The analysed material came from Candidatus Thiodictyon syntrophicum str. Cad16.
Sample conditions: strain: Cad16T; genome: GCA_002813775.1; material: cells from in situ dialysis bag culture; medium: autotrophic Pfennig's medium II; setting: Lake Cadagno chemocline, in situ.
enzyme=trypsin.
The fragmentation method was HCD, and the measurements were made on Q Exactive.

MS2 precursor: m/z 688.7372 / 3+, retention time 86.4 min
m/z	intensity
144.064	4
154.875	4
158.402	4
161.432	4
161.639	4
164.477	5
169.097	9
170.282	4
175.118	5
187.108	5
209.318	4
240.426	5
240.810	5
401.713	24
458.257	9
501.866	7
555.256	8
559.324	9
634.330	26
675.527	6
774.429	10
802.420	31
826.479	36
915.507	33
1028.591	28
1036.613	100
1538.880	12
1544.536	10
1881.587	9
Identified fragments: 1036.613 [y10+]; 826.479 [y8+]; 915.507 [b10+]; 802.420 [b9+]; 1028.591 [b11+]; 634.330 [b7+]; 401.713 [b9++]; 774.429 [a9+]; 458.257 [b10++]; 559.324 [y5+]; 169.097 [PA internal]; 175.118 [y1+]
Interpretation: HGLPTAGPAILPLPAVAAELR
Conf.: 0.90
Intensity explained: 76%
Backbone bonds with an ion: 7 of 20
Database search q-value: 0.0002
Species: Candidatus Thiodictyon
Neutral mass: 2063.190 Da
Residues whose order the peaks leave open: H1-G7, P8-A9, P12-L13, P14-V16, A17-L20